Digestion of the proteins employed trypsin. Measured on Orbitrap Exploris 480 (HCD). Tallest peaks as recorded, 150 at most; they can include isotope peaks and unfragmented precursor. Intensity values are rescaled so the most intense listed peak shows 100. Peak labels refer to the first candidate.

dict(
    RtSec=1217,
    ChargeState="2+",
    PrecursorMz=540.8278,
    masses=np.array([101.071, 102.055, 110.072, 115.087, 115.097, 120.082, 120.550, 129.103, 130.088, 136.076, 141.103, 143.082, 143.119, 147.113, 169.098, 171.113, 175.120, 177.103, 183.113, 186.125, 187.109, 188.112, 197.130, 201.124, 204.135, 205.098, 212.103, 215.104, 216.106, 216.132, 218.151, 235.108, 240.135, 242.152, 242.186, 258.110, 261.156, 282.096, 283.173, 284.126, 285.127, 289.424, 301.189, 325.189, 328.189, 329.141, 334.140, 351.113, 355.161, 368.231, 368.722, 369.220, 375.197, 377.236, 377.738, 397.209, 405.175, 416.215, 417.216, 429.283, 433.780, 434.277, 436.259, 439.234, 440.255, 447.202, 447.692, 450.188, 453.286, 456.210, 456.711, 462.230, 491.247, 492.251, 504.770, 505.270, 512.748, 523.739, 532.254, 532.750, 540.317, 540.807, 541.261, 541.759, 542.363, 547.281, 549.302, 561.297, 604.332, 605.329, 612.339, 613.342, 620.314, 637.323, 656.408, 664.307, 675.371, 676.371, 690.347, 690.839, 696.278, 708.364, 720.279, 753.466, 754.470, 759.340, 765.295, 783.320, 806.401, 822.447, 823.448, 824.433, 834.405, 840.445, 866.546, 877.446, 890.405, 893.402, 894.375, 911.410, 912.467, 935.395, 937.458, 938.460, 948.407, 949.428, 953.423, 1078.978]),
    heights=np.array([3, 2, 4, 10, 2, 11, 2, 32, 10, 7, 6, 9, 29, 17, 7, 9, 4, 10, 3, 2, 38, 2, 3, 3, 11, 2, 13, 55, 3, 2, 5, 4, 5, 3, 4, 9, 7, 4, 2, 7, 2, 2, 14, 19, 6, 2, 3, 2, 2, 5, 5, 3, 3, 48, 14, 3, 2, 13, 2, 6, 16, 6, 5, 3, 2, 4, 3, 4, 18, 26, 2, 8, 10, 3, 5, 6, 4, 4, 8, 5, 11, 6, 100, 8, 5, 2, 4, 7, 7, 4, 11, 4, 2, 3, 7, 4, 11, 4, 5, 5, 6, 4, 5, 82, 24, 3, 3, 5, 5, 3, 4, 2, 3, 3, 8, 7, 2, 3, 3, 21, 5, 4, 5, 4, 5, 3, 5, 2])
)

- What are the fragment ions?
  y1 +K = 147.11 | y2 +G = 204.14 | y3 +P = 301.19 | y4 +K = 429.28 | y6 +NL = 656.41 | y7 +P = 753.47 | y7^2+ = 377.24 | y8 +L = 866.55 | y8^2+ = 433.78 | b2 +DV = 215.10 | b3 +L = 328.19 | y1-H2O = 129.10 | y1-NH3 = 130.09 | y2-H2O = 186.13 | y7-NH3^2+ = 368.72 | a2 = 187.11 | int LPN = 325.19 | int PNLK = 453.29 | a2 13C = 188.11 | b2 13C = 216.11 | y7^2+ 13C = 377.74 | y8^2+ 13C = 434.28 | y7 13C = 754.47

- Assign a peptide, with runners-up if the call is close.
  DVLPNLKPGK
Confidence: very strong

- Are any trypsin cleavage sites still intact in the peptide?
  Missed sites: 0.

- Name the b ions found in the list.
  b2 and b3.

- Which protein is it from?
  Ketol-acid reductoisomerase (NADP(+)) (ilvC, A0A4P6I1G9, Solidesulfovibrio carbinolicus), residues 92 to 101.